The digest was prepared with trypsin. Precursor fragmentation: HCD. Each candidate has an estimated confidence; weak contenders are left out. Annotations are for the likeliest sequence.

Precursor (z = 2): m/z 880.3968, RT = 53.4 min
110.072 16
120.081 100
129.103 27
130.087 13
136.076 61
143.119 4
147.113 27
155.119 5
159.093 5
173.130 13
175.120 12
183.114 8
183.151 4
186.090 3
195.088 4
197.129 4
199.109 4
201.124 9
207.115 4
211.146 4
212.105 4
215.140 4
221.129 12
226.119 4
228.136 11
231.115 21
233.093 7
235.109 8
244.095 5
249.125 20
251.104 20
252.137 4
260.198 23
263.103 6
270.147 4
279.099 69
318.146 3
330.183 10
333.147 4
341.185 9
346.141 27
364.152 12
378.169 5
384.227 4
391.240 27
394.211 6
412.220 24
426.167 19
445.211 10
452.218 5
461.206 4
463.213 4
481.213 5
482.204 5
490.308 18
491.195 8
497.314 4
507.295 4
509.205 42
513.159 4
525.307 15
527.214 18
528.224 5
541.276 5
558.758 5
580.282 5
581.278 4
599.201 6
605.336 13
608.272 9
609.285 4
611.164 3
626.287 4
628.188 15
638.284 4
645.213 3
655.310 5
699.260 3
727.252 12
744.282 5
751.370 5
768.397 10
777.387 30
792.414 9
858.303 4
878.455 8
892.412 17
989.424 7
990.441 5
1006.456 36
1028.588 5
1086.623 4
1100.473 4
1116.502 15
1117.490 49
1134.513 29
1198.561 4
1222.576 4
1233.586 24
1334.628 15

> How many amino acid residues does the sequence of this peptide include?
A total of 15 residues.

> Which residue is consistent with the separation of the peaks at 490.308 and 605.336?
The step is 115.028; aspartate (D) has residue mass 115.027 and matches it.

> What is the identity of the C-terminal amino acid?
Lysine, symbol K.

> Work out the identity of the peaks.
y1 +K: 147.113
y2 +L: 260.198
y3 +M: 391.240
y4 +V: 490.308
y5 +D: 605.336
y7 +GD: 777.387
y8 +D: 892.412
y9 +N: 1006.456
y10 +Q: 1134.513
y11 +V: 1233.586
y12 +T: 1334.628
b2 +YD: 279.099
b3 +F: 426.167
b4 +T: 527.214
b5 +V: 626.287
y1-18: 129.103
y1-17: 130.087
y9-17: 989.424
y10-18: 1116.502
y10-17: 1117.490
y10-18^2: 558.758
b4-18: 509.205
b5-18: 608.272
a2: 251.104
internal-TV-28: 173.130
internal-TV-18: 183.114
internal-TV: 201.124
internal-FT-28: 221.129
internal-VQ: 228.136
internal-VM: 231.115
internal-DF-28: 235.109
internal-FT: 249.125
internal-DF: 263.103
internal-DFT-18: 346.141
internal-DFT: 364.152
F immonium: 120.081
Y immonium: 136.076

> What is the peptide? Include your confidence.
YDFTVQNDGDDVMLK (99%)

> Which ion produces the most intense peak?
What appears at m/z 120.081 is F immonium, namely the immonium ion of phenylalanine.

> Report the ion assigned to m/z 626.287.
m/z 626.287 = b5; the first 5 residues (YDFTV), charge 1+.

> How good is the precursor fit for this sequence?
Calculated m/z 880.3958 implies an error of +1.1 ppm.

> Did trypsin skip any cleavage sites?
None.